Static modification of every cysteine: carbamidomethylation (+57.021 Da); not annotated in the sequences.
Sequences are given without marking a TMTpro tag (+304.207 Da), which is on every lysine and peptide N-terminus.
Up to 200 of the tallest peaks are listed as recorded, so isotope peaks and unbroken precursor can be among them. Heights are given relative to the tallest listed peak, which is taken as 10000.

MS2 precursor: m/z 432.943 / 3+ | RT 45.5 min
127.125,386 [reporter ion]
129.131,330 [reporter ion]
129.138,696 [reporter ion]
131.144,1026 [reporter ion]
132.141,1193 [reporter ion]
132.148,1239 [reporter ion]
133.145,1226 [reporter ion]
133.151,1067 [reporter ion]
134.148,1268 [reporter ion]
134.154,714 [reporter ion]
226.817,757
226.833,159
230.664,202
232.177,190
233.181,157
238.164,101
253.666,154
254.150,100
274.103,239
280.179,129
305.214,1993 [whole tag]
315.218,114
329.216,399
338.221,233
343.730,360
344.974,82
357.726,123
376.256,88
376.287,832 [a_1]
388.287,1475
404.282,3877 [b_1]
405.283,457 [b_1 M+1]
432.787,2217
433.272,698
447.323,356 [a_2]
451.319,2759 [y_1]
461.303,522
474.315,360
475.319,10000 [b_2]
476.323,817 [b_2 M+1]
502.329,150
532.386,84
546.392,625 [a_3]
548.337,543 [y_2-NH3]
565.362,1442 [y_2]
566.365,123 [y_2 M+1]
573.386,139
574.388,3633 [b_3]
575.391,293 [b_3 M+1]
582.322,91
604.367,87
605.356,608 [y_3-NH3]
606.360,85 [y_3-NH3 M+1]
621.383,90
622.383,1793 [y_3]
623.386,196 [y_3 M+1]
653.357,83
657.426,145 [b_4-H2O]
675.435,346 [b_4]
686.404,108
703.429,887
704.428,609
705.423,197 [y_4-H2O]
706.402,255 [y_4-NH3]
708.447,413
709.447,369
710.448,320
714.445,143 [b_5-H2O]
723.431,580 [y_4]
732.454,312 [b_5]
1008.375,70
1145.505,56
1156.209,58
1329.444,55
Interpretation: VAVTGNK [secure, 99%]
Chemical formula: C45[13C]14H103N11[15N]4O16
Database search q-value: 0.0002
Stretches of unproven order: none

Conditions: enzyme=trypsin. These spectra were measured on Orbitrap Fusion Lumos.